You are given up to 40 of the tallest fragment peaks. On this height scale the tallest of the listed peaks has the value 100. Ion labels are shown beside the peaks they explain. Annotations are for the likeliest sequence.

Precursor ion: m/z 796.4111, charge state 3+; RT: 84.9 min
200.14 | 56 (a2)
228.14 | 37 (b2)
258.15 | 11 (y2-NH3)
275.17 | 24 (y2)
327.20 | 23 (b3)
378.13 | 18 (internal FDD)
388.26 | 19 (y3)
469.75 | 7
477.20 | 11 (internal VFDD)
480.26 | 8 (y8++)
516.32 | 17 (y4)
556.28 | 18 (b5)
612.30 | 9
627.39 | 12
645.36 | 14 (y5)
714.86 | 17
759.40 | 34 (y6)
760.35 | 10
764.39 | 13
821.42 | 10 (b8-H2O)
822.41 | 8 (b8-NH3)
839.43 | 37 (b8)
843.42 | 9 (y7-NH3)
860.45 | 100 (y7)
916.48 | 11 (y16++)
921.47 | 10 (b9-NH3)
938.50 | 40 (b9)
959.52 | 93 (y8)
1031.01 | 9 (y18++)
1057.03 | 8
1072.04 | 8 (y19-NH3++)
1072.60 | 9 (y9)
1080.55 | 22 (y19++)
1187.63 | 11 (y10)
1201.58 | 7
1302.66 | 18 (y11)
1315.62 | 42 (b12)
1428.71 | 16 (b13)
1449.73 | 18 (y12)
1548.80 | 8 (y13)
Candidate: NIVNDPSVVFDDIVTNEQIQK
Confidence: secure
Matched intensity: 90%
Backbone bonds with an ion: 15 of 20
Order not fixed by the main ion series: N1-I2, N4-D5, P6-V8, Q20-K21

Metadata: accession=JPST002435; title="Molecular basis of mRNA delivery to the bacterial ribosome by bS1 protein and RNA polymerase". Sample: Escherichia coli. Recorded for this sample: fraction: peptide SEC fraction 8. The peptides result from digestion with trypsin. Fragment spectra were generated by HCD and measured on Orbitrap Fusion Lumos.